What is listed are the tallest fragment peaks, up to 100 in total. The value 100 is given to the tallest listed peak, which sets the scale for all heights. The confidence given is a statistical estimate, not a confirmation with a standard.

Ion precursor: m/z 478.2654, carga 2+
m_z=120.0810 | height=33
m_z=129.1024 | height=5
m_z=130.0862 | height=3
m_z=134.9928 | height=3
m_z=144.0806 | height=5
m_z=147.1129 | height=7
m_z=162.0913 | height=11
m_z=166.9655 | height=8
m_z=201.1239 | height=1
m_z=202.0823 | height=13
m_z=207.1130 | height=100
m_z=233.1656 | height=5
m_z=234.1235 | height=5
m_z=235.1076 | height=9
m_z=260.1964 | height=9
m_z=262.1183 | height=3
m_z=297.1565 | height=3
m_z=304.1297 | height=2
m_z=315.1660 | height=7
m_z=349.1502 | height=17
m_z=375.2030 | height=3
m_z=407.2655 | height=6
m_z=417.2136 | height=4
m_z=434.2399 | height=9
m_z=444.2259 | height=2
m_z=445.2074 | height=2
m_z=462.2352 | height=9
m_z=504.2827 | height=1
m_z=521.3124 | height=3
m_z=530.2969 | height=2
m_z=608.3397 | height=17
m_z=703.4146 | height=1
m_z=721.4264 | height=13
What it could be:
1) SFLSNFLK, almost certain, 99%
Modified residues: none | Chemical formula: C46H70N10O12 | Precursor mass error: -1.3 ppm | Matched intensity: 85% | Backbone bonds with an ion: 6 of 7 | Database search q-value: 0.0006 | Residues whose order the peaks leave open: S1-F2
Peak assignments: 120.0810 imm. F | 129.1024 y1-H2O | 130.0862 y1-NH3 | 147.1129 y1 | 201.1239 int(LS) | 202.0823 int(SN) | 207.1130 a2 | 234.1235 int(NF-CO) | 235.1076 b2 | 260.1964 y2 | 262.1183 int(NF) | 297.1565 int(LSN-H2O) | 315.1660 int(LSN) | 349.1502 int(SNF) | 375.2030 int(NFL) | 407.2655 y3 | 417.2136 b4-H2O | 462.2352 int(FLSN) | 504.2827 y4-NH3 | 521.3124 y4 | 608.3397 y5 | 703.4146 y6-H2O | 721.4264 y6

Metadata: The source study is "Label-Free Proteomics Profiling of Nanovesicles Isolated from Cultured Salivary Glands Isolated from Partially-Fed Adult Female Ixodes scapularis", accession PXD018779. Source species: Ixodes scapularis. Recorded for this sample: material: salivary gland extracellular vesicles; time: partially fed adult female, 24 hours ex vivo culture; medium: L15C300 vesicle-free medium; extract: sucrose gradient vesicle fraction. Digestion protease: trypsin. Instrument of acquisition: Q Exactive HF.